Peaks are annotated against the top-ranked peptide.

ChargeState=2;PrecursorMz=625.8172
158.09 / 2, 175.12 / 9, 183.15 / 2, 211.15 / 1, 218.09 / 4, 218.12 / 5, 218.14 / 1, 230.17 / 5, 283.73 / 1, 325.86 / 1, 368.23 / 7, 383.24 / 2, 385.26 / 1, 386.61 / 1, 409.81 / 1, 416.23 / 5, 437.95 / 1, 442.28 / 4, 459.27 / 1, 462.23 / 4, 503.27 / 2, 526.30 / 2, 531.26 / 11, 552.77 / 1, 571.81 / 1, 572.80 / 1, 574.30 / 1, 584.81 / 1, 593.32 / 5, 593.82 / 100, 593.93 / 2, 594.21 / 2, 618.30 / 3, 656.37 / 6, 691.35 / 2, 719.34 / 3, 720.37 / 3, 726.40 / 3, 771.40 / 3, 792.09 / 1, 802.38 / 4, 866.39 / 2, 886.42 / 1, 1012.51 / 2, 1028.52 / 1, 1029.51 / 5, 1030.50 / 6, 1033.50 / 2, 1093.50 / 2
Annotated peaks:
175.12: y1 +R
385.26: y3 +PI
720.37: y6 +STM(ox)
416.23: b2 +(tmt)-AD
531.26: b3 +D
618.30: b4 +S
719.34: b5 +T
866.39: b6 +M(ox)
158.09: y1-NH3
368.23: y3-NH3
656.37: y6-CH4SO
771.40: y7-CH4SO
886.42: y8-CH4SO
802.38: b6-CH4SO
503.27: a3
593.82: p-CH4SO²⁺
230.17: intact tag
Peptide: (tmt)-ADDSTM(ox)PIR
Match confidence: 0.99
Mods: a TMT 6/10/11-plex tag on the N-terminus and oxidation on M6
Molecular formula: C48[13C]4H88N13[15N]O19S
Theoretical neutral mass: 1249.6175 Da
Error: +1.8 ppm
Cleavages seen: 6 of 8
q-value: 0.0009
From protein: Heterochromatin protein 1-binding protein 3 (Hp1bp3, Q6P747)
Protein positions: 34-42
Residues whose order the peaks leave open: A1-D2, P7-I8

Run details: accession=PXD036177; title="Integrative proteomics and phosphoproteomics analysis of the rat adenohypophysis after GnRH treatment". The sample comes from Rattus norvegicus. Proteins were subjected to digestion with trypsin. The instrument was Q Exactive HF, and the fragmentation method was HCD.